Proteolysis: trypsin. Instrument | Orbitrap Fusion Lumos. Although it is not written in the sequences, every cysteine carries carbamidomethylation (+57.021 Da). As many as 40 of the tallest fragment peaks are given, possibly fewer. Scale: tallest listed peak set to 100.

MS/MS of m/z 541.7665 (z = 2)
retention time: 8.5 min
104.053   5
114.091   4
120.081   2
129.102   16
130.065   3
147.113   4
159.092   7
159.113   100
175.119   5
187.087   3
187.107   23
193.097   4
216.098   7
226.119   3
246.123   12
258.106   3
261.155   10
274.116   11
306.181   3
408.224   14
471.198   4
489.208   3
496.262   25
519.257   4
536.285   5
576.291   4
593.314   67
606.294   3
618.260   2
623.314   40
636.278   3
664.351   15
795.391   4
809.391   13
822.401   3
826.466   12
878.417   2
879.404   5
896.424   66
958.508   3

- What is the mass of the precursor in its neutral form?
  A neutral mass of 1081.518 Da follows from (m/z − 1.00728) × 2.

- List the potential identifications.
    SVSWSQFNK: 99%

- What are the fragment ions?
  159.113: a2, 896.424: y7, 623.314: y5, 187.107: b2, 129.102: y1-H2O, 408.224: y3, 809.391: y6, 261.155: y2, 159.092: imm(W), 216.098: int. SQ, 536.285: y4, 879.404: y7-NH3, 519.257: y4-NH3, 147.113: y1, 606.294: y5-NH3, 489.208: int. SWSQ, 120.081: imm(F), 878.417: y7-H2O

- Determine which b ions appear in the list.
  b2.